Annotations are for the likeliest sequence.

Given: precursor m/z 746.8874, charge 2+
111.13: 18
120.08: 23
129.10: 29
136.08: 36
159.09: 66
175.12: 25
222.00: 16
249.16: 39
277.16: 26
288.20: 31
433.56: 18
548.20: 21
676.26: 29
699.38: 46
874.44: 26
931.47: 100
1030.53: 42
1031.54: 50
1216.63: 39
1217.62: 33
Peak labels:
136.08 → imm Y
159.09 → imm W
175.12 → y1+
249.16 → a2+
277.16 → b2+
288.20 → y2+
874.44 → y7+
931.47 → y8+
1030.53 → y9+
1031.54 → y9+ M+1
1216.63 → y10+
Match: IYWVGGIDWDLR
Estimated confidence: 0.99
Formula: C72H101N17O18; Mass error: +6.2 ppm; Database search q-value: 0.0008; From protein: Flavorubredoxin (SAMN02745219_01640, A0A1M6G5M6); Observed mass: 1491.760 Da

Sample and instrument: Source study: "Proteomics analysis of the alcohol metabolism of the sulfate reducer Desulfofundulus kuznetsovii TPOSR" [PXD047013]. The sample comes from Desulfofundulus sp. TPOSR. Experimental condition: strain: TPOSR (DSM 110707); genome: GCF_011393055.1; material: cells; treatment: lactate (20 mM) as electron donor; time: mid-exponential phase. Proteolytic enzyme: trypsin. Instrument and fragmentation method: Orbitrap Exploris 480, HCD.